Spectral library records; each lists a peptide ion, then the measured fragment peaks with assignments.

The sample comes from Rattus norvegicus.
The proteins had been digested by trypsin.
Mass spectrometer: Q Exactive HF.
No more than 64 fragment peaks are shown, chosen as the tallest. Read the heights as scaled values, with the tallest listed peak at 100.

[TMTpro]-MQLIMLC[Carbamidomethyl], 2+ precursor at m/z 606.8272
- 921.52: 19.74 "b5+"
- 893.53: 2.89 "a5+"
- 790.48: 59.57 "b4+"
- 789.49: 1.16
- 762.49: 7.64 "a4+"
- 677.40: 100.00 "b3+"
- 676.39: 1.88
- 649.40: 12.05 "a3+"
- 633.41: 1.04
- 598.39: 2.89
- 564.31: 57.23 "b2+"
- 563.31: 1.16
- 536.32: 2.74 "a2+"
- 453.28: 2.11
- 451.32: 2.43
- 436.25: 14.56 "b1+"
- 423.17: 1.53 "y3+"
- 408.26: 2.19 "a1+"
- 305.21: 2.01 "tag ion"
- 292.13: 20.92 "y2+"
- 268.66: 1.21
- 245.13: 2.82 "int IM"
- 230.17: 1.05
- 217.14: 8.64 "int IM-CO"
- 183.15: 1.65
- 179.05: 62.89 "y1+"
- 172.12: 1.62
- 162.02: 10.43
- 120.08: 1.48
- 116.02: 2.21
Estimated probability: 99%

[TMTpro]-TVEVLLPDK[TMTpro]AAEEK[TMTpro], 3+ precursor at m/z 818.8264
- 2454.47: 100.00 "prec+"
- 2436.46: 4.60
- 2323.34: 2.52
- 2295.34: 97.38
- 2277.32: 9.76
- 2223.30: 7.08
- 2150.26: 3.42
- 2138.21: 5.69
- 2134.20: 4.40
- 2049.22: 2.89 "y13+"
- 2031.88: 1.95
- 2022.16: 1.90
- 2004.16: 3.99 "b13+"
- 1950.14: 3.13 "y12+"
- 1916.86: 2.63
- 1875.11: 4.27 "b12+"
- 1821.10: 3.63 "y11+"
- 1746.07: 2.96 "b11+"
- 1722.03: 5.90 "y10+"
- 1675.03: 5.48 "b10+"
- 1608.95: 9.18 "y9+"
- 1603.99: 5.17 "b9+"
- 1572.92: 3.62
- 1563.91: 2.72
- 1495.86: 16.36 "y8+"
- 1479.77: 2.89
- 1474.82: 4.81
- 1449.82: 4.74
- 1398.81: 2.20 "y7+"
- 1337.74: 19.17
- 1334.73: 6.64
- 1318.71: 3.38
- 1301.69: 9.84
- 1283.78: 15.40 "y6+"
- 1171.69: 4.89 "b8+"
- 1145.60: 2.30
- 1125.66: 7.77
- 1123.65: 2.54
- 1045.55: 2.16
- 991.54: 2.46
- 959.61: 22.97 "b6+"
- 851.48: 6.03 "y5+"
- 846.53: 28.50 "b5+"
- 809.45: 4.57
- 791.44: 5.95
- 780.44: 7.48 "y4+"
- 748.44: 10.12 "y8++"
- 748.39: 2.35
- 733.44: 20.21 "b4+"
- 709.41: 4.97 "y3+"
- 634.37: 14.53 "b3+"
- 580.36: 5.21 "y2+"
- 505.33: 4.47 "b2+"
- 451.32: 7.83 "y1+"
- 436.26: 2.07
- 420.24: 2.14
- 406.26: 7.71 "b1+"
- 388.29: 2.43
- 323.23: 3.94
- 305.21: 6.39 "tag ion"
- 232.18: 5.40
- 230.17: 7.73
- 204.09: 1.96
- 138.05: 3.12
Estimated probability: 99%